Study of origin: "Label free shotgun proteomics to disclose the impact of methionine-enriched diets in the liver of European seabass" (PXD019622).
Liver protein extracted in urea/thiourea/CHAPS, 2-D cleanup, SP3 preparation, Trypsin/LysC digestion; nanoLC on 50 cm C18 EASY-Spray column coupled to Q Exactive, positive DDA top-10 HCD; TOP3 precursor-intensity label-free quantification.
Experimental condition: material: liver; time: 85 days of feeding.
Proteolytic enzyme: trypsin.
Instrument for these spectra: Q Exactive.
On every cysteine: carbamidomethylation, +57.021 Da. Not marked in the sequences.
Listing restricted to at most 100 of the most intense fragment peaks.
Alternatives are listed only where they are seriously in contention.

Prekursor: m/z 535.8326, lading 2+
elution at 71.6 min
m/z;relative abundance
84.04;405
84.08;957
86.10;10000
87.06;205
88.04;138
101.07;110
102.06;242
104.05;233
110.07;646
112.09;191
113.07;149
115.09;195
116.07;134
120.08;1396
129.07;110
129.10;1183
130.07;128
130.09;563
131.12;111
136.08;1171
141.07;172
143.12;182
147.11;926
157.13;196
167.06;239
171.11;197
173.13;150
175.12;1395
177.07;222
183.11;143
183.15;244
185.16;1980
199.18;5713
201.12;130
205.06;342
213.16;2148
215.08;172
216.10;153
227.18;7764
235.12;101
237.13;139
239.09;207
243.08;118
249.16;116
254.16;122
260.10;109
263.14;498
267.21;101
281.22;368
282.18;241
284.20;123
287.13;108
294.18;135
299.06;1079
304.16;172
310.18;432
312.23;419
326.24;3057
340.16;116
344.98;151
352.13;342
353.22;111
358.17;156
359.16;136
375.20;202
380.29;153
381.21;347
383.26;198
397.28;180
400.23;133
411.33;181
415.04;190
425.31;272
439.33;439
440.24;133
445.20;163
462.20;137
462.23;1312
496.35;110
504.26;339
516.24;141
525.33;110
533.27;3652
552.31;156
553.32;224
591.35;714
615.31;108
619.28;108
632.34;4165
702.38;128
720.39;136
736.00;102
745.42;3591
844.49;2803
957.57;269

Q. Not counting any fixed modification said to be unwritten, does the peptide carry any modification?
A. None to report.

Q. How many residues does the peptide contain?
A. Number of residues: 10.

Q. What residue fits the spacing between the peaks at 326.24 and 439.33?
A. The step is 113.09; leucine or isoleucine (L/I) has residue mass 113.08 and matches it.

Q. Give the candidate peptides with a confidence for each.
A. {"ILVLVASAER": 0.99}

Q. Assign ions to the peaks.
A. 84.04: immonium E-H2O, 86.10: immonium L/I, 102.06: immonium E, 112.09: immonium R-NH3, 143.12: int VA-CO, 171.11: int VA, 175.12: y1, 185.16: int LV-CO, 199.18: a2, 213.16: int LV, 227.18: b2, 284.20: int LVA, 287.13: y2-NH3, 304.16: y2, 312.23: int VLV, 326.24: b3, 358.17: y3-NH3, 359.16: int ASAE, 375.20: y3, 383.26: int VLVA, 411.33: a4, 425.31: int LVLV, 439.33: b4, 445.20: y4-NH3, 462.23: y4, 516.24: y5-NH3, 533.27: y5, 615.31: y6-NH3, 632.34: y6, 745.42: y7, 844.49: y8, 957.57: y9

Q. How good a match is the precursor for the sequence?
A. A theoretical m/z of 535.8320 puts the error at +1.0 ppm.

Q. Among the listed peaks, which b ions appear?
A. b2, b3 and b4.